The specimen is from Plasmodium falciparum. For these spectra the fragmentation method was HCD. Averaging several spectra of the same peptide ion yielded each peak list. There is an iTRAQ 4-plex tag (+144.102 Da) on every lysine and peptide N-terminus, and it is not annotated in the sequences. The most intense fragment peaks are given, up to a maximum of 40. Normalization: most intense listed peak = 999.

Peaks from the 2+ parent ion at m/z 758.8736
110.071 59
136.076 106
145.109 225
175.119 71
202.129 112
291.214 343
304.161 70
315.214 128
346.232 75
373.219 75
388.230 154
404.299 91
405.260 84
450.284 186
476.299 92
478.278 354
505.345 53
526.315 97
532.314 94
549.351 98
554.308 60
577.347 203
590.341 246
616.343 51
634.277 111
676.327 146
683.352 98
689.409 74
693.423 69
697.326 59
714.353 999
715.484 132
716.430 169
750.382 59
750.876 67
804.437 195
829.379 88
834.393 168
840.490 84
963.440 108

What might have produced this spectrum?
VFYESLSNEER (almost certain)

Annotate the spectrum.
whole tag 145.109, y7 834.393, y5 634.277, y8 963.440, imm Y 136.076, b4 683.352, a3 526.315, y1 175.119, y2 304.161, b3 554.308

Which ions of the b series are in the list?
b3 and b4.